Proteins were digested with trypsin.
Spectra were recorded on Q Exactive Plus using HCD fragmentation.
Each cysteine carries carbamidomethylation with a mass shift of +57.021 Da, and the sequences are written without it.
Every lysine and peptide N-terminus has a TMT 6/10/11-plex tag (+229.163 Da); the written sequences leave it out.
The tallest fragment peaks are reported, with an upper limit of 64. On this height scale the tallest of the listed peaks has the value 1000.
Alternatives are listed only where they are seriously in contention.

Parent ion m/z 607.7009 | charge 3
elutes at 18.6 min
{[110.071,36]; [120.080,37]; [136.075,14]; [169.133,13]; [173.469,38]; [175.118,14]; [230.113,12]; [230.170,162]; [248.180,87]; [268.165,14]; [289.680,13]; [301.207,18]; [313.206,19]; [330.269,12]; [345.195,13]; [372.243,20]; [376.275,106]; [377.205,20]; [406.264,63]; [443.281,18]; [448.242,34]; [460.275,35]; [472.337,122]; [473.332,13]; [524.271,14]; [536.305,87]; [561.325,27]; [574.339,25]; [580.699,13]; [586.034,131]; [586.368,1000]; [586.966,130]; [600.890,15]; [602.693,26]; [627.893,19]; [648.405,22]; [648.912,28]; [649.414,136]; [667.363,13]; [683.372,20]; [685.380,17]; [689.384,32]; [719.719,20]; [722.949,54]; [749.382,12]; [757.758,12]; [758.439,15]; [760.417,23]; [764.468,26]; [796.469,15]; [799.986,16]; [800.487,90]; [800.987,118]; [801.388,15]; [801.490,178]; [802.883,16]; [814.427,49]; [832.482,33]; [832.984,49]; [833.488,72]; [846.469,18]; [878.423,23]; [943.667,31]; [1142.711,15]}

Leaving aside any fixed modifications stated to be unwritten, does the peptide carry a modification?
Yep: oxidation on M1.

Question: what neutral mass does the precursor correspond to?
1820.081 Da, from (m/z − 1.00728) × 3.

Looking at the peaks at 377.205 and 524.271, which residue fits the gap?
Subtraction gives 147.066, which matches the residue mass of phenylalanine (F) (147.068).

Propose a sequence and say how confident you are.
M[Oxidation]FPGAEPLKK - 99%

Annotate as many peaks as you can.
  586.368 p-CH4SO+++
  230.170 tag ion
  649.414 y8++
  472.337 y4++
  376.275 y1
  722.949 y9++
  814.427 b6-CH4SO
  120.080 immonium F
  460.275 b2-CH4SO
  943.667 y4
  878.423 b6
  377.205 b1
  600.890 y7++
  524.271 b2
  749.382 b5